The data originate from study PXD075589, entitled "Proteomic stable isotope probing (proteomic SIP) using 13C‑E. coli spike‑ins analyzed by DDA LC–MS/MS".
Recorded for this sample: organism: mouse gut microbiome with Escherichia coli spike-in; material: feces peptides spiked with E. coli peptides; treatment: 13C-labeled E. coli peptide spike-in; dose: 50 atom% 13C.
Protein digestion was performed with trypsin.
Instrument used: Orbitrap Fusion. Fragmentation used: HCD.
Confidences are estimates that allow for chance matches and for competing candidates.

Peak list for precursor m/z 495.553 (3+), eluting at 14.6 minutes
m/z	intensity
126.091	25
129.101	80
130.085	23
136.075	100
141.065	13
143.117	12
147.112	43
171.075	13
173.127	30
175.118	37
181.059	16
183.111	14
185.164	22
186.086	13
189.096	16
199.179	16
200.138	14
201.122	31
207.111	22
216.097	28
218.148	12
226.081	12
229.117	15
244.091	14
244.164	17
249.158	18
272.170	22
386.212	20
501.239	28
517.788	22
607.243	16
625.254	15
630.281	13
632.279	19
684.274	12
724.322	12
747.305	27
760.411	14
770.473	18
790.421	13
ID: EHQETLDMDNPR
ID confidence: secure
Calculated monoisotopic mass: 1483.6362 Da | Explained intensity: 20% | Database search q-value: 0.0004 | Neutral mass: 1483.637 Da
Peak assignments:
- y1, 175.118
- y2, 272.170
- y3, 386.212
- y4, 501.239
- b10^2, 607.243
- b5, 625.254
- y5, 632.279
- y6, 747.305